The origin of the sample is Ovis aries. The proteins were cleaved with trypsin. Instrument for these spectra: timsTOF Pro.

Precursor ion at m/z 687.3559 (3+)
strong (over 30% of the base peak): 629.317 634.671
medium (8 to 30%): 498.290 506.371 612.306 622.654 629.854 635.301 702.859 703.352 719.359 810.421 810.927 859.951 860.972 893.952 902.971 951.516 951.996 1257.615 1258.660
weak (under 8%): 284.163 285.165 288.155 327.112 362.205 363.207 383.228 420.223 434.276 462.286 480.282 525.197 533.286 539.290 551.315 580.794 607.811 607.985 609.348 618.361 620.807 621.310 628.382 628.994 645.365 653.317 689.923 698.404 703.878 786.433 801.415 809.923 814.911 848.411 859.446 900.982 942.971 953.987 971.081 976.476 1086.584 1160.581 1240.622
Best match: SAPSVTLFPPSKEELDTNK
P(correct): 99%
Modifications: none
Molecular formula: C91H146N22O32
Calculated mass: 2059.0474 Da
Explained intensity: 58%
Cleavages seen: 11 of 18
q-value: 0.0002
Taxon: Ovis aries
Neutral mass: 2059.046 Da
Annotated peaks: 362.205: y3, 719.359: y6, 848.411: y7, 976.476: y8, 1160.581: y10, 580.794: y10²⁺, 1257.615: y11, 629.317: y11²⁺, 702.859: y12²⁺, 809.923: y14²⁺, 859.446: y15²⁺, 902.971: y16²⁺, 634.671: y17³⁺, 1240.622: y11-NH3, 620.807: y11-NH3²⁺, 801.415: y14-NH3²⁺, 893.952: y16-H2O²⁺, 942.971: y17-NH3²⁺, 284.163: internal PSV, 288.155: internal SVT, 498.290: internal PSVTL, 645.365: internal PSVTLF, 621.310: y11-NH3²⁺ M+1, 810.421: y14²⁺ M+1, 810.927: y14²⁺ M+2